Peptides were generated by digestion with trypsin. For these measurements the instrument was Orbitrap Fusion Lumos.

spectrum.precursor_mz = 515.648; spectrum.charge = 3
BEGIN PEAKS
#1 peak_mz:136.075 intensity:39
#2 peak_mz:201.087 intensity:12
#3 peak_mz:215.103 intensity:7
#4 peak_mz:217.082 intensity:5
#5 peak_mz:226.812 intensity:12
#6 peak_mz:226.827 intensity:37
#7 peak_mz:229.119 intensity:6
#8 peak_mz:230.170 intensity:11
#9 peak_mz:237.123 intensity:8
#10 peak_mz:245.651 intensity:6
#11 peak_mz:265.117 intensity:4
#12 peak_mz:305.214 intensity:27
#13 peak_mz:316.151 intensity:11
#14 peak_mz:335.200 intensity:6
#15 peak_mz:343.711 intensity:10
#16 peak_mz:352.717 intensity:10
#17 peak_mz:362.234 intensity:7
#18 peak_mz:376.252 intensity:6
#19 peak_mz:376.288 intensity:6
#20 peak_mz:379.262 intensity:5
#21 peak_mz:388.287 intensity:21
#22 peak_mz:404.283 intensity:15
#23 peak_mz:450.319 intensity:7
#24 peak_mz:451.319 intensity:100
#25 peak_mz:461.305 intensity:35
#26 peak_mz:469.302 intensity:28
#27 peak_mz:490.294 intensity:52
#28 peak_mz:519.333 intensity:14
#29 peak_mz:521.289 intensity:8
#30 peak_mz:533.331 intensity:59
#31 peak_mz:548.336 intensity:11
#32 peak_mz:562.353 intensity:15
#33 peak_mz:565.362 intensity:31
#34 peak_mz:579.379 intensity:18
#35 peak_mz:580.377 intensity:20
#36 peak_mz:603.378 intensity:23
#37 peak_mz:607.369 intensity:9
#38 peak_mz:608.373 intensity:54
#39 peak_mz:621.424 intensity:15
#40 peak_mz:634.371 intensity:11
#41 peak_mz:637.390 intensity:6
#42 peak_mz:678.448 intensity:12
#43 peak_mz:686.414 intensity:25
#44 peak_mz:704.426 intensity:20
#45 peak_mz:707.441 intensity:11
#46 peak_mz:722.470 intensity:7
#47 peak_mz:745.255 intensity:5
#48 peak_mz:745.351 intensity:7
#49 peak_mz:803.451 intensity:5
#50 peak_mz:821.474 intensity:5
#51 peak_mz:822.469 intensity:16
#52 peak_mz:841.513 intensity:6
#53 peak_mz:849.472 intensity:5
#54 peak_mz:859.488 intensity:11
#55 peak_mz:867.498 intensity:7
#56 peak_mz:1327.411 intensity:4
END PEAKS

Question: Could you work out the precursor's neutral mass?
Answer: It is 1543.922 Da, since (m/z − 1.00728) × 3 gives that value.

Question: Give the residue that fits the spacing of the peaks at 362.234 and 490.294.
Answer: They sit 128.060 apart, and that matches glutamine (Q) (residue mass 128.059).

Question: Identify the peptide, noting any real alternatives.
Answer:
- [TMTpro]-GQITYLNK[TMTpro] (prob. 99%)

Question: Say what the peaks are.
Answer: Y immonium 136.075; whole tag 305.214; b1+ 362.234; y1+ 451.319; b2+ 490.294; y2-NH3+ 548.336; y2+ 565.362; b3+ 603.378; y3+ 678.448; b4-H2O+ 686.414; b4+ 704.426; y4+ 841.513; b5-H2O+ 849.472

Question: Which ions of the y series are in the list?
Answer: y1, y2, y3 and y4.